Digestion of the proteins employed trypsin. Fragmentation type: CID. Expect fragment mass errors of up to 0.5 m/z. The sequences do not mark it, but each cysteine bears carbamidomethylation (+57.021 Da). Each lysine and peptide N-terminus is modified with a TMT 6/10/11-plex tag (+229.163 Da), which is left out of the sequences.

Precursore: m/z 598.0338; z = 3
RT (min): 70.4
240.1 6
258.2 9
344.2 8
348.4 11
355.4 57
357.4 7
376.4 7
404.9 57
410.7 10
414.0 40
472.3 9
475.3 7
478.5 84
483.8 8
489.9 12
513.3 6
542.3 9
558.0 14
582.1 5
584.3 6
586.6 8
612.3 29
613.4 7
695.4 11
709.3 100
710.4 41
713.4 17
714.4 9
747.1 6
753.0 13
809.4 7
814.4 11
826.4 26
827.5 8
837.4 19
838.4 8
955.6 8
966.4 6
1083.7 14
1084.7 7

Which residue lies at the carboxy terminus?
R (arginine).

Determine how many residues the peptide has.
It has 14 residues.

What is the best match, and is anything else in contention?
* ALVVTLEQPPNLLR | firm, 99%

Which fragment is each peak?
y4++ 258.2 | y6++ 355.4 | b6++ 414.0 | b7++ 478.5 | y8++ 483.8 | b3+ 513.3 | b8++ 542.3 | a4+ 584.3 | b4+ or y5+ 612.3 | b5-H2O+ 695.4 | y6+ 709.3 | y6+ iso1 710.4 | b5+ 713.4 | b5+ iso1 714.4 | b12++ 753.0 | b6+ 826.4 | b6+ iso1 827.5 | y7+ 837.4 | y7+ iso1 838.4 | b7+ 955.6 | y8+ 966.4 | b8+ 1083.7 | b8+ iso1 1084.7

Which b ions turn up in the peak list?
b3, b5, b6, b7, b8 and b12.

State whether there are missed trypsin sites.
None.

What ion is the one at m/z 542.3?
The identity of the m/z 542.3 peak is b8++: the first 8 residues (ALVVTLEQ), charge 2+.